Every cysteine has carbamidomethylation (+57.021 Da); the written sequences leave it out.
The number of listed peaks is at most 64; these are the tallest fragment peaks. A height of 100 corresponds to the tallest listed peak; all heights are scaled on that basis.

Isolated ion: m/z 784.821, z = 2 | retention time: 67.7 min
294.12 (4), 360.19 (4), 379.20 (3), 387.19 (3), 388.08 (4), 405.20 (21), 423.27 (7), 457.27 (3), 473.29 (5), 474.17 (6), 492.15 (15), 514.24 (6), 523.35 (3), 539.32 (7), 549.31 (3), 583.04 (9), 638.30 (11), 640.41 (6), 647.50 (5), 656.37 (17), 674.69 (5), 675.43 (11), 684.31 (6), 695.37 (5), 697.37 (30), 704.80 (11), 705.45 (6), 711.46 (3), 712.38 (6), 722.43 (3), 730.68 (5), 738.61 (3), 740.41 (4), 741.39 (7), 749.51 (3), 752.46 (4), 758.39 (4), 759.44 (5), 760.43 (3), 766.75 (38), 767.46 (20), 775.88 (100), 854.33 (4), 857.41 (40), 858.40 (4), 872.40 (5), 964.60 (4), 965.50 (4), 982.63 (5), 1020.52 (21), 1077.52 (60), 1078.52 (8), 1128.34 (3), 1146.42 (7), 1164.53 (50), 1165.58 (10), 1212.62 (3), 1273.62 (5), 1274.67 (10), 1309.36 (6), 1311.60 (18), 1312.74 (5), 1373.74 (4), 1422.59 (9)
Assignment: CPFSGYCGGCYLK
Probability: 99%
Not ruled out: none
Molecular formula: C68H97N17O20S3
Intensity explained: 70%
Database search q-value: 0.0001
Residues the ladder does not order: G9-C10
Matched peaks: 423.27 y3, 640.41 y5, 697.37 y6, 857.41 y7, 1020.52 y8, 1077.52 y9, 539.32 y9(2+), 1164.53 y10, 583.04 y10(2+), 1311.60 y11, 656.37 y11(2+), 704.80 y12(2+), 405.20 b3, 492.15 b4, 549.31 b5, 712.38 b6, 872.40 b7, 1146.42 b10, 1309.36 b11, 1422.59 b12, 387.19 b3-18, 474.17 b4-18, 854.33 b7-18, 1128.34 b10-18, 684.31 a6, 775.88 parent-18(2+), 858.40 y7 isotope, 1078.52 y9 isotope, 1165.58 y10 isotope, 1312.74 y11 isotope

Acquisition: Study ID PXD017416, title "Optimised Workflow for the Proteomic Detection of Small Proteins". Source organism: Bacillus subtilis subsp. subtilis str. 168. Enzyme used for proteolysis: trypsin. Fragmentation = CID. Low-resolution MS/MS; allow 0.5 m/z on fragment masses.